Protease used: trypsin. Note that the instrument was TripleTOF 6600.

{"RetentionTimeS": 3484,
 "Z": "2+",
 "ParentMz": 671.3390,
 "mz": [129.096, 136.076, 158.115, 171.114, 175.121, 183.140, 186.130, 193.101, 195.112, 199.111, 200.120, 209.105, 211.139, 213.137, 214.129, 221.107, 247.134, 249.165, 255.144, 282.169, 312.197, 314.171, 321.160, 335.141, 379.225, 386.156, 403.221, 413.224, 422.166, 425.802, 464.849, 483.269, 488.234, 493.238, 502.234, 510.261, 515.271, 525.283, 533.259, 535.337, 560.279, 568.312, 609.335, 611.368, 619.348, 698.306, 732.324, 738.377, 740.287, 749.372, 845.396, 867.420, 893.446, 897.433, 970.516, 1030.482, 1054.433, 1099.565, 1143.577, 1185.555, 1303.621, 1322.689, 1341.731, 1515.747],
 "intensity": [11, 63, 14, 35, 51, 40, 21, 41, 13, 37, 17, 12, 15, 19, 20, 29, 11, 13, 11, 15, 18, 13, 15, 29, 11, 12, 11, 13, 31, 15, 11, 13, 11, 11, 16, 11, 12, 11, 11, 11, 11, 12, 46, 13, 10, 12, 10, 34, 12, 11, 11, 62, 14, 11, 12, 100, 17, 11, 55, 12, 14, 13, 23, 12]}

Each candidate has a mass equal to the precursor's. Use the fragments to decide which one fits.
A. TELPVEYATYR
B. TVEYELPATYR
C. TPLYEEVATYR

It is C, TPLYEEVATYR. Count the b and y ions that match: 2 for A, 3 for B and 9 for C.

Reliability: high
Assigned peaks:
- y8, 1030.482
- Imm-Y, 136.076
- y7, 867.420
- y9, 1143.577
- y1, 175.121
- y5, 609.335
- b2, 199.111
- a2, 171.114
- y6, 738.377
- b3, 312.197
- y2-NH3, 321.160
- y4-NH3, 493.238
- y4, 510.261